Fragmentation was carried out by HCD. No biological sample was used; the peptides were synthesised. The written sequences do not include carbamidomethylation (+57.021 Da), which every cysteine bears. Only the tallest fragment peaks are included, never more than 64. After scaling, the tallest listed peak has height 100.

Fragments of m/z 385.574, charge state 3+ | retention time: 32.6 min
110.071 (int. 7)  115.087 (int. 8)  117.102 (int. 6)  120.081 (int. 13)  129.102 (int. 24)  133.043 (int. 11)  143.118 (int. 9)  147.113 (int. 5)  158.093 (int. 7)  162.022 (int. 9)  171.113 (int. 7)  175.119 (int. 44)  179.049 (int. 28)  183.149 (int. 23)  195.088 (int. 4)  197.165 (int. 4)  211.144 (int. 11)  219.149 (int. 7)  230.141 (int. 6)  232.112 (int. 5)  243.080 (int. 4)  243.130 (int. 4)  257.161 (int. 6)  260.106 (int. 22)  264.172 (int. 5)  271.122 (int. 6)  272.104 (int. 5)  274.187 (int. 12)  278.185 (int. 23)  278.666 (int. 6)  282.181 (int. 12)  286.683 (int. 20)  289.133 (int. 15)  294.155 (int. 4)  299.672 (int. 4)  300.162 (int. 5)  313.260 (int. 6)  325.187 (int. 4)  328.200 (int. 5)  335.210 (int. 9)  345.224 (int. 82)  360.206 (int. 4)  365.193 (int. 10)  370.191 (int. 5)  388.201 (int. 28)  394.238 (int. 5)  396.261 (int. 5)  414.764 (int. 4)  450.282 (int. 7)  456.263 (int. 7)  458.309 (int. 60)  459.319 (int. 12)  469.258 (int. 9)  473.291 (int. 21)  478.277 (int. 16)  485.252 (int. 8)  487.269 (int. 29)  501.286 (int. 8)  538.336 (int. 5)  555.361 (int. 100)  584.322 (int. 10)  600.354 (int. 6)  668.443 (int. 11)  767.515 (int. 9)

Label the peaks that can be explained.
133.04 -> C(cam) immonium; 143.12 -> internal-AV-28; 158.09 -> y1-17; 171.11 -> internal-AV; 175.12 -> y1; 183.15 -> internal-IP-28; 211.14 -> internal-IP; 232.11 -> a2; 257.16 -> y2-17; 260.11 -> b2; 274.19 -> y2; 278.19 -> y5^2; 282.18 -> internal-PLA; 289.13 -> internal-CK; 328.20 -> y3-17; 345.22 -> y3; 360.21 -> a3; 370.19 -> b3-18; 388.20 -> b3; 458.31 -> y4; 469.26 -> b4-18; 487.27 -> b4; 501.29 -> internal-CKVI; 538.34 -> y5-17; 555.36 -> y5; 600.35 -> b5; 668.44 -> y6; 767.52 -> y7

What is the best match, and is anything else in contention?
1. VCKVIPLAVR (0.99)

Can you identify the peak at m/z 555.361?
Ion y5 is the peak at m/z 555.361: the last 5 residues (PLAVR), charge 1+.

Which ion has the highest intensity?
Ion y5 is the peak at m/z 555.361: the last 5 residues (PLAVR), charge 1+.

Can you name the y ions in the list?
y1, y2, y3, y4, y5, y6 and y7.